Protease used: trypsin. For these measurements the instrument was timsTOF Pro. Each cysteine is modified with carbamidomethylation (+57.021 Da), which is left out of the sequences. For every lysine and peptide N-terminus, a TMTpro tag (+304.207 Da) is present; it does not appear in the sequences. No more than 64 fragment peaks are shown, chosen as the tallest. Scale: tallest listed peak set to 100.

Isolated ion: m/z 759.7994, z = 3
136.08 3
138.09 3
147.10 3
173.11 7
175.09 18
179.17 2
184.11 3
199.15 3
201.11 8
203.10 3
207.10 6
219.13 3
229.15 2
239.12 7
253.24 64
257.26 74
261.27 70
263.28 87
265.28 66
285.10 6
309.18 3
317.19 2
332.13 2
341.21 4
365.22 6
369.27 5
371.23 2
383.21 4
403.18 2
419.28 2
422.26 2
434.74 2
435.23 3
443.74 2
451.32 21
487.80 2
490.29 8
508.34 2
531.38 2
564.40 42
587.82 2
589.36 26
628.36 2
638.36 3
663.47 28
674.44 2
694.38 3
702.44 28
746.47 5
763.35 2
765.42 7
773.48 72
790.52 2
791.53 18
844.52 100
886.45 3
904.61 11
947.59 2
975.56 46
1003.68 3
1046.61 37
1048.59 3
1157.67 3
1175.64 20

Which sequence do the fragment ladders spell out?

In neutral form, the 3+ precursor at m/z 759.7994 has a mass of 2276.376 Da.

In the y series, reading runs from the C-terminus and begins at water plus a proton (19.018):
y1 451.32: +432.30 = K(+304.21)
y2 564.40: +113.08 = L/I
y3 663.47: +99.07 = V
y4 791.53: +128.06 = Q
y5 904.61: +113.08 = L/I
y6 1003.68: +99.07 = V
From the end of the y ladder to the whole peptide (MH+): 1273.70 = an open gap

Series: b; read from: N-terminus; start: a proton (1.007):
b2 490.29: +489.28 = tentatively A + N, or G + Q, after taking off the terminal +304.21, order unknown
b3 589.36: +99.07 = V
b4 702.44: +113.08 = L/I
b5 773.48: +71.04 = A
b6 844.52: +71.04 = A
b7 975.56: +131.04 = M
b8 1046.61: +71.05 = A
b9 1175.64: +129.03 = E

The complement of y 1003.68 lies 99.07 from b 1175.64: V

So far the sequence reads {489.28}VLAAMAEVVLQVLK, with masses in place of the unread parts. Read L as L or I.

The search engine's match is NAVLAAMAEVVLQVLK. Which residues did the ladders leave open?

Gap 489.28 -> [TMTpro]-NA (489.287)
Its calculated mass is 2276.379 Da, and the precursor gives 2276.376.

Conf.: 99%
Explained peaks: internal MAE at 332.13 | y1 at 451.32 | b2 at 490.29 | y2 at 564.40 | b3 at 589.36 | y3 at 663.47 | b4 at 702.44 | b5 at 773.48 | y4 at 791.53 | b6 at 844.52 | y5 at 904.61 | b7 at 975.56 | y6 at 1003.68 | b8 at 1046.61 | b9 at 1175.64